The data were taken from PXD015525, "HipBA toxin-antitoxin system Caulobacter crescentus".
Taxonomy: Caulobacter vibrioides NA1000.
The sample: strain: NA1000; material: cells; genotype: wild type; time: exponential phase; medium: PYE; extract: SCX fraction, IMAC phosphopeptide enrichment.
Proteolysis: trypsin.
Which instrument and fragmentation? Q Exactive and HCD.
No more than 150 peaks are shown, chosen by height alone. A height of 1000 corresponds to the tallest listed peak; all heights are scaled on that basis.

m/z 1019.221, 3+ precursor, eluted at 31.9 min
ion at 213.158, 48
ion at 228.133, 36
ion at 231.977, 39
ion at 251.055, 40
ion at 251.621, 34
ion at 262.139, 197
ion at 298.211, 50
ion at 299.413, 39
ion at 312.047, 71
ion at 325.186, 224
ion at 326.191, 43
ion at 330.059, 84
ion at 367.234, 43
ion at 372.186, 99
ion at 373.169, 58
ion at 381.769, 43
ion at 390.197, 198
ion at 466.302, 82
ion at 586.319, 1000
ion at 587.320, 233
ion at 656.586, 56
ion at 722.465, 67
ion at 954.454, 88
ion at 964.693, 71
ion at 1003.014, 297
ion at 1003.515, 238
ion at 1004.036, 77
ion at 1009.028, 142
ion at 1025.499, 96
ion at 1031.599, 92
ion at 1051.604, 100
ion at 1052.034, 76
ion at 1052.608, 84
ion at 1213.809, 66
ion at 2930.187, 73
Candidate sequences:
#1 VIIAGAGGAAHLPGMAASMTNLPVLGVPVQS[Formyl]K: 30%
#2 VIIAGAGGAAHLPGMAASMTNLPVLGVPVQSK[Formyl]: 10%
Precursor neutral mass: 3054.641 Da
What each peak is for the leading candidate: 213.158: b2, 228.133: internal NL, 262.139: y2, 298.211: internal IIA, 325.186: internal NLP, 326.191: internal NLP 13C, 367.234: internal PVLG, 372.186: y3-H2O, 373.169: y3-NH3, 390.197: y3, 466.302: internal PVLGV, 586.319: y5, 587.320: y5 13C, 1003.014: b22++, 1003.515: b22++ 13C, 1004.036: y20-H2O++, 1031.599: b12, 1051.604: y10, 1052.608: y10 13C